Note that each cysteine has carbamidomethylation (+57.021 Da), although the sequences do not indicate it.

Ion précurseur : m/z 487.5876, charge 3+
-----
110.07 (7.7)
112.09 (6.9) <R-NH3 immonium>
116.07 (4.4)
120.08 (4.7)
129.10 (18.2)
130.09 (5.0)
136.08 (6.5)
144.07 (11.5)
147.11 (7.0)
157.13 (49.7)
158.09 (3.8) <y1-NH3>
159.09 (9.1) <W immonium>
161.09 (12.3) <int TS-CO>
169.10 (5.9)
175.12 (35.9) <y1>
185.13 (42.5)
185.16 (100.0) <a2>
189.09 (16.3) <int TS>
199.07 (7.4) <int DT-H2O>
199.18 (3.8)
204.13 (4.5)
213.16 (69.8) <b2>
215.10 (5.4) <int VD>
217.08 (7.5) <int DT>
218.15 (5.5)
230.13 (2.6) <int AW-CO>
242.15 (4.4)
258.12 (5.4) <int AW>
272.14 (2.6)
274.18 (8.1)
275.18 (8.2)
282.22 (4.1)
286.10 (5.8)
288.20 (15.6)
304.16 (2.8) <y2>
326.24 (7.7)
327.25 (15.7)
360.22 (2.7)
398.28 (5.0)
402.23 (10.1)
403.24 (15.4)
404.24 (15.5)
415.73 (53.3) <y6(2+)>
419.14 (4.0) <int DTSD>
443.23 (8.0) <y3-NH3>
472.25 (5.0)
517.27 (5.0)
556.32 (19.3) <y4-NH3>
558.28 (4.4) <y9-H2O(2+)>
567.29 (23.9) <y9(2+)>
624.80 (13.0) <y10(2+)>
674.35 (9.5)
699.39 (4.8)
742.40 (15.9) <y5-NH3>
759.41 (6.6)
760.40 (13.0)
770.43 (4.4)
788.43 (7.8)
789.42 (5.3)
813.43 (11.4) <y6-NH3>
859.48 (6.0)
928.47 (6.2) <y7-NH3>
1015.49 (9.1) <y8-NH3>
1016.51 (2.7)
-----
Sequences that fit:
1. IVDTSDAWIRER, probability 90%
Modified residues: none | Molecular formula: C63H101N19O21 | Calculated mass: 1459.7419 Da | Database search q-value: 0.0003 | Source protein: Beta-ketoacyl-[acyl-carrier-protein] synthase III (fabH, N0B5S8) | Location: 29-40

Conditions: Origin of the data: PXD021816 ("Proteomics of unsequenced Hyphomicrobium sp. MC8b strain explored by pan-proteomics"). Taxon: Hyphomicrobium sp. MC8b. enzyme=trypsin. Instrument used: Q Exactive HF.